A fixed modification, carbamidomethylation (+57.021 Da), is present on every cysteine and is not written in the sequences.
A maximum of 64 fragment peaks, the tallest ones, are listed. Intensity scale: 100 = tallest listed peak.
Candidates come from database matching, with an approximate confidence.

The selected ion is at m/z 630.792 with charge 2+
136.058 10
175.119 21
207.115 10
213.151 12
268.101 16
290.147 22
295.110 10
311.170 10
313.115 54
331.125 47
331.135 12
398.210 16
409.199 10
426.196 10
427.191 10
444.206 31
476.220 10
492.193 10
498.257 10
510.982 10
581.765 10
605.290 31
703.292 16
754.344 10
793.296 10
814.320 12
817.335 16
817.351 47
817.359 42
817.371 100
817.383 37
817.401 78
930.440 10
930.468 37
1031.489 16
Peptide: DNTLPDLSDDR, 99%
Modified residues: none
Elemental formula: C50H81N15O23
Bonds covered: 6 of 10
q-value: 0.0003
Protein match: Protein AsmA (asmA, P28249)
Order not fixed by the main ion series: D1-N2, P5-D6, L7-D9
Annotation: 175.119 [y1], 290.147 [y2], 605.290 [y5], 817.371 [y7], 930.440 [y8], 1031.489 [y9], 331.125 [b3], 444.206 [b4], 703.292 [y6-NH3], 313.115 [b3-H2O], 426.196 [b4-H2O]

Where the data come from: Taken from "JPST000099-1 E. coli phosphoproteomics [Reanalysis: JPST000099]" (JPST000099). Sampled organism(s): Escherichia coli. Sample conditions: extract: phosphopeptide enrichment. enzyme=trypsin. Data acquired on TripleTOF 5600.